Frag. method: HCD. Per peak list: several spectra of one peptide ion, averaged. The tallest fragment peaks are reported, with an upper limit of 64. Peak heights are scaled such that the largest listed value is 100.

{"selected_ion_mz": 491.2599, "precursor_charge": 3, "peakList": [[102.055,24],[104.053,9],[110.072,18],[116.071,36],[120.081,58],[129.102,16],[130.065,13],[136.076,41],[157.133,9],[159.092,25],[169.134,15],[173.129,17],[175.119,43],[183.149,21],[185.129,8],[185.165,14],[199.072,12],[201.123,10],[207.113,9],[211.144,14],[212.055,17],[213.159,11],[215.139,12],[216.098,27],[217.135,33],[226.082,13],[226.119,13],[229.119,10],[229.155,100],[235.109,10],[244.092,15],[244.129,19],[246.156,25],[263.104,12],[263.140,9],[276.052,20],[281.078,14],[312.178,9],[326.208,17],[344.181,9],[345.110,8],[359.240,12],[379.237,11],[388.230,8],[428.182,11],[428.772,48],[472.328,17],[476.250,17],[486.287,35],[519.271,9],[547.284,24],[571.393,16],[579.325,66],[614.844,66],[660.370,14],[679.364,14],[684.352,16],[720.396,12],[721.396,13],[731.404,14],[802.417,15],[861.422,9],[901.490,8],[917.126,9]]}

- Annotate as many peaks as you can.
  175.119,y1 +R
379.237,y6(2+)
428.772,y7(2+) +V
486.287,y8(2+) +D
579.325,y9(2+) +W
614.844,y10(2+) +A
679.364,y11(2+) +E
244.092,b2 +NE
226.082,b2-H2O
216.098,a2
102.055,Imm-E
159.092,Imm-W

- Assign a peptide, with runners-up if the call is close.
  NEAWDVARELLR
Estimated probability: 0.99